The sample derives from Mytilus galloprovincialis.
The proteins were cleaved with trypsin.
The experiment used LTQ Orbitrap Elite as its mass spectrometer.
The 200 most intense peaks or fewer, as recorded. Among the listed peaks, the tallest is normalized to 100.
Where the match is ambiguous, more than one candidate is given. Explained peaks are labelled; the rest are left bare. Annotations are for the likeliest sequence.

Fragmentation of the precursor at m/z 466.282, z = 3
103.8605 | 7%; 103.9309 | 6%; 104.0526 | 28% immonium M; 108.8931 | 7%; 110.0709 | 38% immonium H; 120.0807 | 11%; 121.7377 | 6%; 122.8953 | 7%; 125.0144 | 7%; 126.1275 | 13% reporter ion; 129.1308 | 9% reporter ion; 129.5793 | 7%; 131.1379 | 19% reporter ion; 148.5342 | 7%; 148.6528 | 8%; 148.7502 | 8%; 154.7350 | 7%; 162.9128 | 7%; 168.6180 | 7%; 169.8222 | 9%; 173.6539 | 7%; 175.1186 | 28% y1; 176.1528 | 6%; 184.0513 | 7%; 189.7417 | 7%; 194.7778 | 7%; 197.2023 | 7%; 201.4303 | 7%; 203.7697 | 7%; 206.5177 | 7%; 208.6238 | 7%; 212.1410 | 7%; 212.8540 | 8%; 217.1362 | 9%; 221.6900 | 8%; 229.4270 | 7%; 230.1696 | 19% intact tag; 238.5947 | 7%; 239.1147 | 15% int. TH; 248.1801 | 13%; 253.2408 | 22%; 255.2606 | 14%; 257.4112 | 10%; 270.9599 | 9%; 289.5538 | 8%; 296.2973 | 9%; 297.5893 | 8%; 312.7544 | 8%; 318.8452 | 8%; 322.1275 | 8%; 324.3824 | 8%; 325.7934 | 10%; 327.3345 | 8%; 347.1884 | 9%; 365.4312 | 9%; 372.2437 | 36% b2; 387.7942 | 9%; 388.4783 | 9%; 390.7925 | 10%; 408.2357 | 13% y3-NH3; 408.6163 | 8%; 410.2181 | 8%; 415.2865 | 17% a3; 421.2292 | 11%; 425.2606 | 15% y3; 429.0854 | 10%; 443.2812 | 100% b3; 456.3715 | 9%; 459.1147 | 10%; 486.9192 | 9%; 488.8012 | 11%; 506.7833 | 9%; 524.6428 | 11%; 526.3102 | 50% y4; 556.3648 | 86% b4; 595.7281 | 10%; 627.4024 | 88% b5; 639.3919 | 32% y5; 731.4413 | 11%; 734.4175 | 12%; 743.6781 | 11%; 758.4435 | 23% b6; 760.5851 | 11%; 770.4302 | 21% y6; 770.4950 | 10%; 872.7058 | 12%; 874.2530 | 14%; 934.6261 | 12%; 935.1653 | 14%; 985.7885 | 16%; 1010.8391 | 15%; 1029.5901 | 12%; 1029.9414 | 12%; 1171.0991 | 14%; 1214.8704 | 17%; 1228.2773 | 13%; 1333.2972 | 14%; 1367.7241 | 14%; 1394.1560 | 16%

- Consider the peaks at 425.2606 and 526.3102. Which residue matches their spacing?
  The peaks are 101.0496 apart, matching threonine (T) with residue mass 101.0477.

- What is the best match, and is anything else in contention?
  [+229.1629]-AAALAMLTHIR, probability 99%